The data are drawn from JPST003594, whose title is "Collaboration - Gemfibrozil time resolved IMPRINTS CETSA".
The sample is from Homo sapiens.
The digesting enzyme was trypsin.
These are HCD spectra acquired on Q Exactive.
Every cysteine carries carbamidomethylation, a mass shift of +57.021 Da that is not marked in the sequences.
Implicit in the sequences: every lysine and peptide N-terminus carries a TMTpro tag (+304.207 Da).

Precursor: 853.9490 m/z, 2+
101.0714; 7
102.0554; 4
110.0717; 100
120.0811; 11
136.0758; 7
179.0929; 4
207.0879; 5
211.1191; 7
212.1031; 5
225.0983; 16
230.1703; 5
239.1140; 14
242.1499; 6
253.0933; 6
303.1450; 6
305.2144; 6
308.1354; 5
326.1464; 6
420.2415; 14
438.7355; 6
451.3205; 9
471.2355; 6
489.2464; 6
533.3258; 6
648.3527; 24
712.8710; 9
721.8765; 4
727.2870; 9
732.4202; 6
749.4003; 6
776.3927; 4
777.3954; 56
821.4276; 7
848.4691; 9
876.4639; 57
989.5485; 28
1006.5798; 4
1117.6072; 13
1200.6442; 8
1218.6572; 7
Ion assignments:
* 101.07 = Imm-Q
* 102.06 = Imm-E
* 110.07 = Imm-H
* 120.08 = Imm-F
* 207.09 = internal HS-H2O
* 211.12 = internal TH-CO
* 225.10 = internal HS
* 239.11 = internal TH
* 242.15 = internal LQ
* 305.21 = intact tag
* 308.14 = internal THS-H2O
* 326.15 = internal THS
* 420.24 = b1
* 471.24 = y4-H2O
* 489.25 = y4
* 533.33 = b2
* 648.35 = b3
* 712.87 = b10-H2O^2
* 721.88 = b10^2
* 749.40 = a4
* 777.40 = b4
* 848.47 = a5
* 876.46 = b5
* 989.55 = b6
* 1117.61 = b7
* 1200.64 = b8-H2O
* 1218.66 = b8
Likeliest peptide: DLDEVLQTHSVF (prob. 99%)
Modifications: only the fixed ones
Elemental formula: C70[13C]7H120N16[15N]2O25
Precursor mass error: -0.8 ppm
Matched intensity: 85%
Backbone bonds with an ion: 9 of 11
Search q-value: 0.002
From protein: Ribosome maturation protein SBDS (SBDS, Q9Y3A5)
Residues: 46-57
Organism: Homo sapiens
Precursor neutral mass: 1705.883 Da
Termini: one end was not made by the enzyme
Order not shown by the fragments: H9-S10, V11-F12